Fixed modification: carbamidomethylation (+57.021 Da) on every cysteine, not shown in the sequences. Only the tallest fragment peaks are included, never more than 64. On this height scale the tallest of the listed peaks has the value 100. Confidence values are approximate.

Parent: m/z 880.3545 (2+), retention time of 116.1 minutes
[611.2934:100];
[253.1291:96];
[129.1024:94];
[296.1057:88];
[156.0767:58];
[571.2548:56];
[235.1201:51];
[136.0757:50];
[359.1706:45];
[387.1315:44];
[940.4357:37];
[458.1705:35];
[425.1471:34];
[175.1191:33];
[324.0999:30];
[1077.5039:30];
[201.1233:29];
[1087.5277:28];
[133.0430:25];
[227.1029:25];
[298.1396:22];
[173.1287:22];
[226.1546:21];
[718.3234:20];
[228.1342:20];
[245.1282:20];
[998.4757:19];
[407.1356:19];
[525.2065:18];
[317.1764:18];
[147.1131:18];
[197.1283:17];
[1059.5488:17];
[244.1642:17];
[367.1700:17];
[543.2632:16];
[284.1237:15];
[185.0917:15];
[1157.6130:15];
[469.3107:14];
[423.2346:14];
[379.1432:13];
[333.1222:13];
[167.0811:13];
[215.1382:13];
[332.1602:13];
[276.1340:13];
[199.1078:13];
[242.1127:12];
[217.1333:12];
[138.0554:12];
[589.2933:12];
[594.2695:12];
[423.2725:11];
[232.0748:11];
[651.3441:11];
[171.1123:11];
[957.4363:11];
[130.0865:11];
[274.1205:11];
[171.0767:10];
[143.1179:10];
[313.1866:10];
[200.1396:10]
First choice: CYTCAFCSVPFNPH
Confidence: confident
Mods: only the fixed ones; Formula: C77H106N20O22S3; Calculated monoisotopic mass: 1758.6953 Da; Explained intensity: 41%; Cleavages seen: 7 of 13; Species: Schistosoma mansoni
Ions assigned:
[611.2934:100] "y5";
[253.1291:96] "y2";
[129.1024:94] "n/a";
[296.1057:88] "a2";
[156.0767:58] "y1";
[571.2548:56] "n/a";
[235.1201:51] "y2-H2O";
[136.0757:50] "Y immonium";
[359.1706:45] "int. PFN";
[387.1315:44] "n/a";
[940.4357:37] "n/a";
[458.1705:35] "n/a";
[425.1471:34] "b3";
[175.1191:33] "n/a";
[324.0999:30] "b2";
[1077.5039:30] "n/a";
[201.1233:29] "n/a";
[1087.5277:28] "n/a";
[133.0430:25] "a1";
[227.1029:25] "n/a";
[298.1396:22] "n/a";
[173.1287:22] "n/a";
[226.1546:21] "n/a";
[718.3234:20] "n/a";
[228.1342:20] "n/a";
[245.1282:20] "n/a";
[998.4757:19] "n/a";
[407.1356:19] "b3-H2O";
[525.2065:18] "n/a";
[317.1764:18] "n/a";
[147.1131:18] "n/a";
[197.1283:17] "n/a";
[1059.5488:17] "n/a";
[244.1642:17] "n/a";
[367.1700:17] "y3";
[543.2632:16] "n/a";
[284.1237:15] "n/a";
[185.0917:15] "n/a";
[1157.6130:15] "n/a";
[469.3107:14] "n/a";
[423.2346:14] "n/a";
[379.1432:13] "int. CAF";
[333.1222:13] "int. TCA";
[167.0811:13] "n/a";
[215.1382:13] "n/a";
[332.1602:13] "n/a";
[276.1340:13] "n/a";
[199.1078:13] "n/a";
[242.1127:12] "n/a";
[217.1333:12] "n/a";
[138.0554:12] "n/a";
[589.2933:12] "n/a";
[594.2695:12] "y5-NH3";
[423.2725:11] "n/a";
[232.0748:11] "n/a";
[651.3441:11] "n/a";
[171.1123:11] "n/a";
[957.4363:11] "y8";
[130.0865:11] "n/a";
[274.1205:11] "n/a";
[171.0767:10] "n/a";
[143.1179:10] "n/a";
[313.1866:10] "n/a";
[200.1396:10] "n/a"

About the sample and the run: Taxon: Schistosoma mansoni. Sample conditions: material: male posterior third (back end); time: adult, 45 days after mouse infection; sex: male. The sample was digested using trypsin.